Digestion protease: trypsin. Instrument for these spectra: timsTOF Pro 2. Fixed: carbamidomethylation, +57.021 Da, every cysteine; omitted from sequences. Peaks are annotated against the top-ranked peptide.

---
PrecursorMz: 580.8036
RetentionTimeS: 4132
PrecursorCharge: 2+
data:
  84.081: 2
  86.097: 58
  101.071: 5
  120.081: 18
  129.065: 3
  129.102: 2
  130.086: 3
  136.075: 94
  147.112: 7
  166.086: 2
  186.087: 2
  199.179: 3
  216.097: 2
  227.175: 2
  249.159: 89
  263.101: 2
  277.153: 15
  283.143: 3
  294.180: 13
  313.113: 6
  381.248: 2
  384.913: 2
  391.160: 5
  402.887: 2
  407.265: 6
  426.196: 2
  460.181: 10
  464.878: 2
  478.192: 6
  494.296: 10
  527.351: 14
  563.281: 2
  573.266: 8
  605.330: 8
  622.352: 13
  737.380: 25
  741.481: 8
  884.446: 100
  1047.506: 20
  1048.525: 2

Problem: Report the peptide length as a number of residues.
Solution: It contains 9 residues.

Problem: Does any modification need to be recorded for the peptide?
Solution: No, nothing to report.

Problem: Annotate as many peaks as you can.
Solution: 147.112 y1 +K; 294.180 y2 +F; 407.265 y3 +I; 494.296 y4 +S; 622.352 y5 +Q; 737.380 y6 +D; 884.446 y7 +F; 1047.506 y8 +Y; 277.153 b2 +LY; 129.102 y1-H2O; 130.086 y1-NH3; 605.330 y5-NH3; 249.159 a2; 216.097 int(QS); 263.101 int(FD); 391.160 int(FDQ); 478.192 int(FDQS); 84.081 immonium K-NH3; 86.097 immonium L/I; 101.071 immonium Q; 120.081 immonium F; 136.075 immonium Y

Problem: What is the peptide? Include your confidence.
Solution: LYFDQSIFK, firm